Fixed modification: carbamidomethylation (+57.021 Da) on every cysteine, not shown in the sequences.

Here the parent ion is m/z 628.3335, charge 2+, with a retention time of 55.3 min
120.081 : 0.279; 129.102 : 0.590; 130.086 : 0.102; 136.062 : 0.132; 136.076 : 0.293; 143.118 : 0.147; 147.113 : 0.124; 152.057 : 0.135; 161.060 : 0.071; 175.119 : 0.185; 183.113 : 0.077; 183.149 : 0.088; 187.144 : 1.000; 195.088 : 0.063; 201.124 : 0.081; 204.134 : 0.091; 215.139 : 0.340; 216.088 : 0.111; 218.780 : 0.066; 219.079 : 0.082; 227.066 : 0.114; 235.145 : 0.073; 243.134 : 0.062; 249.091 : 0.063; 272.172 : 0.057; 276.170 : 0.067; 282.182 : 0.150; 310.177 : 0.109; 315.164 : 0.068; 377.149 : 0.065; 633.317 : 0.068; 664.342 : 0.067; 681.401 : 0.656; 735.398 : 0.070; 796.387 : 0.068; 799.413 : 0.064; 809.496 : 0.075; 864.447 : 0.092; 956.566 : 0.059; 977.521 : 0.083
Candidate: TLIETM[Oxidation]QIYK 0.90
Mods: oxidation on M6
Chemical formula: C56H94N12O18S
Calculated monoisotopic mass: 1254.6530 Da
Explained intensity: 45%
Protein: Amidohydrolase/metallopeptidase (PMI0287, B4EUM2)
Residues: 17-26
Protein's organism: Proteus mirabilis
Residues the ladder does not order: T1-L2, I3-E4, T5-I8
Fragment ions: y1-H2O at 129.102, y1-NH3 at 130.086, immonium Y at 136.076, y1 at 147.113, a2 at 187.144, b2 at 215.139, y2 at 310.177, int TM[Oxidation]Q at 377.149, y6 at 799.413, y7-CH4SO at 864.447

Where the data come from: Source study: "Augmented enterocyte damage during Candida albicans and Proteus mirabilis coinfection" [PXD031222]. The study covers Candida albicans and Proteus mirabilis HI4320. Conditions of this sample: strain: HI4320; medium: KBM cell culture medium; treatment: none (unconditioned medium); time: 5 h. The protein sample was treated with trypsin for digestion. Recorded on Q Exactive HF.